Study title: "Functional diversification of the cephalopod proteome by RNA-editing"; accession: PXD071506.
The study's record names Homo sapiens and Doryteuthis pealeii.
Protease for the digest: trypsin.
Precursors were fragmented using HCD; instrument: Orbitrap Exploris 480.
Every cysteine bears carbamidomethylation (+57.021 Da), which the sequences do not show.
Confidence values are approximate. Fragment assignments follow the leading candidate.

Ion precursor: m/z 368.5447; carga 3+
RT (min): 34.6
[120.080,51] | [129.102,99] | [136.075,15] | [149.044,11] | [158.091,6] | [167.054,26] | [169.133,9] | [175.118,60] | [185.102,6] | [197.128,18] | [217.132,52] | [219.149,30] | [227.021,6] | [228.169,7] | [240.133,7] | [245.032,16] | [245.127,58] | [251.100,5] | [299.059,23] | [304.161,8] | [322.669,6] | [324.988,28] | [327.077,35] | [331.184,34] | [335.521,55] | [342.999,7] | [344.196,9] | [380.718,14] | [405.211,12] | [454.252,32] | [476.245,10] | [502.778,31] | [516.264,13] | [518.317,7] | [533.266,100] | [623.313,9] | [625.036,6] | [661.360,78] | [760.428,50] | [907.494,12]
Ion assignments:
175.118 y_1
304.161 y_2
405.211 y_3
476.245 y_4
533.266 y_5
661.360 y_6
331.184 y_6^2
760.428 y_7
380.718 y_7^2
907.494 y_8
454.252 y_8^2
502.778 y_9^2
335.521 y_9^3
197.128 b_2
344.196 b_3
158.091 y_1-NH3
322.669 y_6-NH3^2
169.133 a_2
217.132 internal PF-CO
228.169 internal VK
245.127 internal PF
120.080 Imm-F
Sequence: VPFVKGATER (high, 99%)
Share of listed intensity explained: 67% | Bond coverage: 9 of 9 | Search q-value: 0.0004 | Precursor neutral mass: 1102.612 Da | Order taken from the database: none